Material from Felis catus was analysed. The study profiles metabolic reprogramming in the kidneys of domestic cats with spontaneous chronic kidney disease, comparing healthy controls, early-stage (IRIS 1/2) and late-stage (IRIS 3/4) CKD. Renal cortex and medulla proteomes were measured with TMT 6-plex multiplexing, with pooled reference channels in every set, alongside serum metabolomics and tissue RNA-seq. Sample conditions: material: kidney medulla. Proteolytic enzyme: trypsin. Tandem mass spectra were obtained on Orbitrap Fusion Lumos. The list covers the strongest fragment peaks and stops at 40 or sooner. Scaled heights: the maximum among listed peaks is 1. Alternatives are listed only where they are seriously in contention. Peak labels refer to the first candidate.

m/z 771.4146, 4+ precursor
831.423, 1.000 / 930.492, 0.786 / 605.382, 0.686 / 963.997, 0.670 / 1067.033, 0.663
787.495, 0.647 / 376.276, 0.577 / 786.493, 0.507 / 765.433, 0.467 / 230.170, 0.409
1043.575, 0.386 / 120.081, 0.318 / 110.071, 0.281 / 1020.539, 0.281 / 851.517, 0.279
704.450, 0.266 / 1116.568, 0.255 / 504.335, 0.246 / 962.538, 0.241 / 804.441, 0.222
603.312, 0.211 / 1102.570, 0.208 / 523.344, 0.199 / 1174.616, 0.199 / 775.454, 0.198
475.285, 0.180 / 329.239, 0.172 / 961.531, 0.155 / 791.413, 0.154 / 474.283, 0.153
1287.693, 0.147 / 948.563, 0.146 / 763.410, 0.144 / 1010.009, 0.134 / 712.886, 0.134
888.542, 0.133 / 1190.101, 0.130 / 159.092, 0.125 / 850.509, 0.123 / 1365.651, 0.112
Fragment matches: b5 831.423; b6 930.492; y3 605.382; y15++ 963.997; b17++ 1067.033; y1 376.276; tag ion 230.170; b7 1043.575; F immonium 120.081; y16++ 1020.539; y5 851.517; y4 704.450; b18++ 1116.568; y2 504.335; y12++ 804.441; b3 603.312; b1 329.239; b16++ 1010.009; b19++ 1190.101
ID: [TMT6plex]-VC[Carbamidomethyl]NLDVILGFDGSRDQNVFVTQK[TMT6plex]
Confidence: 0.99
Not ruled out: -
Formula: C130[13C]8H222N34[15N]2O41S
Theoretical neutral mass: 3081.6323 Da
Mass error: -1.0 ppm
Matched intensity: 62%
Cleavages seen: 14 of 22
Protein: Collagen type VI alpha 3 chain (COL6A3, A0ABI7X184)
Location: 1628-1650
Species: Felis catus